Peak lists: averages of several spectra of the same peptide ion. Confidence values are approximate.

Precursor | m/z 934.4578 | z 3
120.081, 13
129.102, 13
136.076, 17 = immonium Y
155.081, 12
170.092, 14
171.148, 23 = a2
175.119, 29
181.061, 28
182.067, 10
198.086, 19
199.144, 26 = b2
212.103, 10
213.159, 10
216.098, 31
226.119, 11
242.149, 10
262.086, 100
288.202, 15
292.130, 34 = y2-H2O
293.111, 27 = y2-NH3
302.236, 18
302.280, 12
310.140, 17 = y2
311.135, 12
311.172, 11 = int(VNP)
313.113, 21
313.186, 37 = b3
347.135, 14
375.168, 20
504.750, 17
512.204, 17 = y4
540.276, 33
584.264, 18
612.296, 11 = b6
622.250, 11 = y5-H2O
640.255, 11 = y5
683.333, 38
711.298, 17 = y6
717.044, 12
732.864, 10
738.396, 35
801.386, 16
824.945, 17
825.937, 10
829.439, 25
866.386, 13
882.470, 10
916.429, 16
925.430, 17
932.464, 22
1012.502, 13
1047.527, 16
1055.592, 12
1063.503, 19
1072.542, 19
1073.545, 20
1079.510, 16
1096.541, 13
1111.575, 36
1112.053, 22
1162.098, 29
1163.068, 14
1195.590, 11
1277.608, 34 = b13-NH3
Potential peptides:
#1 VVNPSDDPIAASQAVVLSQAQAQN[Deamidated]SQY | probable
Calculated monoisotopic mass: 2800.3515 Da
Explained intensity: 23%
Protein: Flagellar hook-associated protein 3 (flgL, P29744)
Residues: 36-62
Order not shown by the fragments: P4-D6, D7-Q21, N24-S25, Q26-Y27

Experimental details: Sample species: Escherichia coli. Fragmentation was carried out by HCD.